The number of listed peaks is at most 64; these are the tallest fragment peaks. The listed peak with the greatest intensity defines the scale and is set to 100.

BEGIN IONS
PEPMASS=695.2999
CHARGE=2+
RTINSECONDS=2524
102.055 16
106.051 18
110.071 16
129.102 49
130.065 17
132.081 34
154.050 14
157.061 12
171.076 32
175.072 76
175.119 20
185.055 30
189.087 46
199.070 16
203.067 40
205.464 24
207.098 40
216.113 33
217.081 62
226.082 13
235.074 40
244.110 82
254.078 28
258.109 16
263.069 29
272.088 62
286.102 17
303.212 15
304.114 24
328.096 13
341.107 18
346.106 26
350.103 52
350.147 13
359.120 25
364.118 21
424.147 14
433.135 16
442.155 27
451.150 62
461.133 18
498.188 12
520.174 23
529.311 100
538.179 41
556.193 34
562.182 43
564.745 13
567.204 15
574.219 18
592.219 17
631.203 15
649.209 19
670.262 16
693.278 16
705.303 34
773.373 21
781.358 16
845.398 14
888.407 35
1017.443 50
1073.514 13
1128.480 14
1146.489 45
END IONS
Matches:
1. GWEEDEDPERK (almost certain)
PTMs: none
Molecular formula: C58H84N16O24
Calculated mass: 1388.5844 Da
Explained intensity: 26%
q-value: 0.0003
From protein: U4/U6.U5 tri-snRNP-associated protein 1 (SART1, O43290)
Location: 538-548
Organism: Homo sapiens
Neutral mass: 1388.585 Da
Order not fixed by the main ion series: G1-W2, E6-D7, P8-E9, R10-K11
Ions assigned: 102.055 (imm(E)), 129.102 (y1-H2O), 216.113 (a2), 244.110 (b2), 303.212 (y2), 529.311 (y4), 564.745 (y9-H2O^2+), 773.373 (y6), 888.407 (y7), 1017.443 (y8), 1128.480 (y9-H2O), 1146.489 (y9)

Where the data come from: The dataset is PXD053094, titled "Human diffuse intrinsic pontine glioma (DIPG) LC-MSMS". Species of origin: Homo sapiens. Sample details: material: anti-Flag immunoprecipitate from whole-cell lysate; extract: Flag affinity pull-down, SDS-PAGE gel bands. Digestion enzyme: trypsin. These are HCD spectra acquired on Q Exactive HF.